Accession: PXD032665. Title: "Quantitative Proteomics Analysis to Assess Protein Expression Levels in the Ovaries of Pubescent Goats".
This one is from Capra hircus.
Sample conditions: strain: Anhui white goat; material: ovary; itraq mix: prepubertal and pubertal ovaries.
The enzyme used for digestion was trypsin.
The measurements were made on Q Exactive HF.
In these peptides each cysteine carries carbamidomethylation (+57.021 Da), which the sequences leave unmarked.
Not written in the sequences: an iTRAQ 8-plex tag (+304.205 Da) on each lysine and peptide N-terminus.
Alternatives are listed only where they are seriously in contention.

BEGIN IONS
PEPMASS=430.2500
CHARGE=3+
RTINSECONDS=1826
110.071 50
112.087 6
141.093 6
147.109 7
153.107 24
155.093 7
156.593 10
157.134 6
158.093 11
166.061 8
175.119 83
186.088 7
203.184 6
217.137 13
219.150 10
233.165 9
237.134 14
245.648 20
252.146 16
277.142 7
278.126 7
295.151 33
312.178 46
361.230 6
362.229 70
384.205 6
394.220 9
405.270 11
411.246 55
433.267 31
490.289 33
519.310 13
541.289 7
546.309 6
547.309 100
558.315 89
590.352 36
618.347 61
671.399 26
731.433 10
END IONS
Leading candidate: GAGGALFVHR
Probability correct: 0.99
Molecular formula: C51[13C]7H93N18[15N]O14
Monoisotopic mass: 1287.7355 Da
Error: -5.6 ppm
Intensity explained: 82%
Bonds covered: 9 of 9
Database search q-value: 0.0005
Protein: NADH dehydrogenase [ubiquinone] flavoprotein 2, mitochondrial (NDUFV2, A0A452ERM8)
Organism: Capra hircus
Observed mass: 1287.728 Da
Order not fixed by the main ion series: none
Assigned peaks:
imm. H: 110.071
imm. R-NH3: 112.087
y2++: 156.593
y1-NH3+: 158.093
y1+: 175.119
internal AGG: 186.088
internal VH: 237.134
y2-NH3+: 295.151
y2+: 312.178
b1+: 362.229
internal FVH: 384.205
y3-NH3+: 394.220
a2+: 405.270
y3+: 411.246
b2+: 433.267
b3+: 490.289
y4-NH3+: 541.289
b4+: 547.309
y4+: 558.315
a5+: 590.352
b5+: 618.347
y5+: 671.399
b6+: 731.433